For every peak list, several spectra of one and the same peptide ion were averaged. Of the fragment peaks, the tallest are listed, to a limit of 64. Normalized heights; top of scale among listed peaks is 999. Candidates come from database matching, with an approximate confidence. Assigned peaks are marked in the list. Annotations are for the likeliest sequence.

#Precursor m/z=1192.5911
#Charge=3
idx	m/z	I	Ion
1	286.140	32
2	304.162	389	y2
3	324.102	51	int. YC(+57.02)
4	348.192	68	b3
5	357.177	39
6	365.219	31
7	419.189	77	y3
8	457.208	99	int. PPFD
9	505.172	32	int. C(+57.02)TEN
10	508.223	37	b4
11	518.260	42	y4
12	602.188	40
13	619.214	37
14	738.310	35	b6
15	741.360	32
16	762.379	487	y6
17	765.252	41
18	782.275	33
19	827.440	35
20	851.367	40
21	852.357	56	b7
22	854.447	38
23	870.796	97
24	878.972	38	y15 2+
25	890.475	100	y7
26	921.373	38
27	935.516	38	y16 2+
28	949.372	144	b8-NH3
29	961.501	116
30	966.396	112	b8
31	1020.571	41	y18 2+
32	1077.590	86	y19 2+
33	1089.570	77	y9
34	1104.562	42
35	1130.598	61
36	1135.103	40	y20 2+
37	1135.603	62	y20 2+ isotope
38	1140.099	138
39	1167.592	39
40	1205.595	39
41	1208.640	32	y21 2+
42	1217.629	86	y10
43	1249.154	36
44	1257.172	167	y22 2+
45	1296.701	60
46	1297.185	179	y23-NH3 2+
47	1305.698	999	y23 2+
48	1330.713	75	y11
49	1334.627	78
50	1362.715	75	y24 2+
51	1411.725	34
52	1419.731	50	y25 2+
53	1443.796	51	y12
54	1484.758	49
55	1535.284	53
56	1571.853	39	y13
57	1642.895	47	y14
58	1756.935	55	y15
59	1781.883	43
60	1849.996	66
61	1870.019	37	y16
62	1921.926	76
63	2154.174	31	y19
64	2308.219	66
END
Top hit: ALYC(+57.02)TENNPPFDNGLLNAQLLQQAKPFVDER
Confidence in the match: confident, 99%
Intensity explained: 72%
Cleavages seen: 23 of 30
Source protein: Glutamate synthase [NADPH] large chain (gltB, P09831)
Residues: 1198-1228

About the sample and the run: Sample origin: Escherichia coli. The fragments were produced by HCD.